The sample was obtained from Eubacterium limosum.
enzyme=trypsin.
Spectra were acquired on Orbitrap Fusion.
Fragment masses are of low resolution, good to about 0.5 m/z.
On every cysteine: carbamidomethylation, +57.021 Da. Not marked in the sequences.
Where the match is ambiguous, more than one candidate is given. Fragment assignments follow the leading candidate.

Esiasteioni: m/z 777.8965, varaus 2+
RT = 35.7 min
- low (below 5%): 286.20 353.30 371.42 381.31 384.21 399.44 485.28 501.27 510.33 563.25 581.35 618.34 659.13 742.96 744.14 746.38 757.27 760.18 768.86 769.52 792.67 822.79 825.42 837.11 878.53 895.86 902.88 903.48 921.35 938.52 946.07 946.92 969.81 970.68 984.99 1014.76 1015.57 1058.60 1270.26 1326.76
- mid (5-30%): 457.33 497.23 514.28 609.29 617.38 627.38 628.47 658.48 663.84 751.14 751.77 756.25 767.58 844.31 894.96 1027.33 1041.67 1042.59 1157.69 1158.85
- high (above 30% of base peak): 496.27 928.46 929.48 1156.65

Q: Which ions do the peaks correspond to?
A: 457.33: y3 +YFK | 617.38: y4 +C | 928.46: y7 +PTL | 1041.67: y8 +I | 1156.65: y9 +D | 1326.76: y11 +GI | 286.20: b3 +EVG | 399.44: b4 +I | 514.28: b5 +D | 627.38: b6 +I | 825.42: b8 +PT | 938.52: b9 +L | 381.31: b4-H2O | 496.27: b5-H2O | 609.29: b6-H2O | 497.23: b5-H2O isotope | 618.34: y4 isotope | 628.47: b6 isotope | 929.48: y7 isotope | 1042.59: y8 isotope | 1157.69: y9 isotope

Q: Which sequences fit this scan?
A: EVGIDIPTLCYFK, 99%

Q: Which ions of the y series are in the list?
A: y3, y4, y7, y8, y9 and y11.

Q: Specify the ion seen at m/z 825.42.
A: m/z 825.42 is b8: the first 8 residues (EVGIDIPT), charge 1+.

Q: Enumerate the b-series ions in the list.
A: b3, b4, b5, b6, b8 and b9.